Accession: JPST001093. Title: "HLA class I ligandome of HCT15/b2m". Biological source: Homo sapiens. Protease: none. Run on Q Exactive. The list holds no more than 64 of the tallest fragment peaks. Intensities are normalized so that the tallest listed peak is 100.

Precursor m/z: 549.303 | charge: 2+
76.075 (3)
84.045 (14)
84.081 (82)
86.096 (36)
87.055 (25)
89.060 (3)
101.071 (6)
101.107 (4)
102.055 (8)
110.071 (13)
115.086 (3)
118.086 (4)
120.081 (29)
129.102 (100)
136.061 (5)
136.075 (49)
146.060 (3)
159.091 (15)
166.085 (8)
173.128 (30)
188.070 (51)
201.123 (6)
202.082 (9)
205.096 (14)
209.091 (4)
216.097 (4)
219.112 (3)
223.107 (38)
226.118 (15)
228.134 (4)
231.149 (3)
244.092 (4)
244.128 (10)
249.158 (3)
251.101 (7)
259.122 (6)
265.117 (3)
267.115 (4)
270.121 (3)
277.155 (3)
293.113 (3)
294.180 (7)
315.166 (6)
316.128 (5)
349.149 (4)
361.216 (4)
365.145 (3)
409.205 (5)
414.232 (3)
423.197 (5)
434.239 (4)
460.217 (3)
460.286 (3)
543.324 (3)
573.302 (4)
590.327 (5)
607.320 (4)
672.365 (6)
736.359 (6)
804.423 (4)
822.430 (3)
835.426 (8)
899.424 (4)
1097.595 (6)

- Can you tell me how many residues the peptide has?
  Peptide length = 9 residues.

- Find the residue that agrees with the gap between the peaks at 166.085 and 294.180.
  The residue matching the gap of 128.095 is lysine (K), residue mass 128.095.

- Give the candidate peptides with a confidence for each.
  KFSNIVDKF (firm, 99%)

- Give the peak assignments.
  immonium K-NH3 (84.08), immonium L/I (86.10), immonium N (87.06), a1 (101.11), immonium F (120.08), y1 (166.09), y2-NH3 (277.16), y2 (294.18), y3 (409.21), b4-NH3 (460.22), b5-NH3 (573.30), b5 (590.33), b6-NH3 (672.37), b7 (804.42), y7 (822.43), prec (1097.60)

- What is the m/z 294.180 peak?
  The identity of the m/z 294.180 peak is y2: the last 2 residues (KF), charge 1+.